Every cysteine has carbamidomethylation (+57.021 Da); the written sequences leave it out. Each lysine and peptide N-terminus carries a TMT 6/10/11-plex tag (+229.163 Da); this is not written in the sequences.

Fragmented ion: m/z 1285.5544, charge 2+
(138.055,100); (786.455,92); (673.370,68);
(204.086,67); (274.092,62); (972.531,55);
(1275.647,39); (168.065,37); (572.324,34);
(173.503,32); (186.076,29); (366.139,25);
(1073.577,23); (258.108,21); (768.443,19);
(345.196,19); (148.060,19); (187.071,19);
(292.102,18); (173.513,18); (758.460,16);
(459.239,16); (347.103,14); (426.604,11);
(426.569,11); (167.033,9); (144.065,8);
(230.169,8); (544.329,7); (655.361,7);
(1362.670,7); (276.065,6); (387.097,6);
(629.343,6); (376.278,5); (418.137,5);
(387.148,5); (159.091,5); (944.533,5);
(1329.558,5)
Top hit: DNLTLWTSDSAGEECDAAEGAE
ID confidence: 0.90
Modifications: only the fixed ones | Molecular formula: C102[13C]4H161N26[15N]O45S | Calculated mass: 2569.0965 Da | Backbone bonds with an ion: 10 of 21 | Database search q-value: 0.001 | From protein: 14-3-3 protein theta (YWHAQ, P27348) | Location: 223-244
Fragment ions:
mz,ion
148.060,y1
159.091,imm(W)
187.071,int. GE
230.169,whole tag
258.108,y3-H2O
276.065,int. CD
345.196,b1
347.103,int. CDA
387.148,y4-H2O
418.137,int. CDAA
459.239,b2
544.329,a3
572.324,b3
655.361,b4-H2O
673.370,b4
758.460,a5
768.443,b5-H2O
786.455,b5
944.533,a6
972.531,b6
1073.577,b7
1275.647,b9
1362.670,b10

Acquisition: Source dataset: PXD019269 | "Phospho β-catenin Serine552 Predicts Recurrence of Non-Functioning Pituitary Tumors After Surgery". Sample: Homo sapiens. Experimental condition: material: pituitary tumour tissue; clinical group: non-functioning pituitary tumour; extract: TiO2 phosphopeptide enrichment; tmt channels: non-invasive/non-recurrent (126), invasive (127, 129), recurrent (130); fraction: bRPLC fraction 12. The digestion used trypsin. Acquisition details: instrument LTQ Orbitrap, fragmentation HCD.